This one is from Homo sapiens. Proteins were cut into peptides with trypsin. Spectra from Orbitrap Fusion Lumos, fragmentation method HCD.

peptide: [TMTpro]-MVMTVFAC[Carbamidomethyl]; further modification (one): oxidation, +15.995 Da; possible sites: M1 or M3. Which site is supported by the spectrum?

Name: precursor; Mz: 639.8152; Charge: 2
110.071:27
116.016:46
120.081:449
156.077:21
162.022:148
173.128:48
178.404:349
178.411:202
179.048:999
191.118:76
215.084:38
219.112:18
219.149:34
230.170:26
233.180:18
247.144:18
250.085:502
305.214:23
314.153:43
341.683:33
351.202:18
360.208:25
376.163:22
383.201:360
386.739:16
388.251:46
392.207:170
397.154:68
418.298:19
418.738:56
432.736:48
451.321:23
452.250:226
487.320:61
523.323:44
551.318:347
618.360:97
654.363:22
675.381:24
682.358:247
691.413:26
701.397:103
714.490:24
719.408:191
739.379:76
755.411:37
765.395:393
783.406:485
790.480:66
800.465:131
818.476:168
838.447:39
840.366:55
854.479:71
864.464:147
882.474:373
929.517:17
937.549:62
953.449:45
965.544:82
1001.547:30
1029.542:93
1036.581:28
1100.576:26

The site of modification is M1; the peptide is [TMTpro]-M[Oxidation]VMTVFAC[Carbamidomethyl]. b1 at 452.250 and b2 at 551.318 can be explained by M1 but not by M3.

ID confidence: 99%
Matched peaks: 179.048 y1, 250.085 y2, 397.154 y3, 452.250 b1, 551.318 b2, 682.358 b3, 783.406 b4, 882.474 b5, 1029.542 b6, 1100.576 b7, 487.320 b2-CH4SO, 618.360 b3-CH4SO, 719.408 b4-CH4SO, 765.395 b4-H2O, 818.476 b5-CH4SO, 864.464 b5-H2O, 965.544 b6-CH4SO, 1036.581 b7-CH4SO, 523.323 a2, 654.363 a3, 755.411 a4, 854.479 a5, 1001.547 a6, 191.118 internal FA-CO, 219.112 internal FA, 219.149 internal VF-CO, 247.144 internal VF, 120.081 immonium F, 305.214 intact tag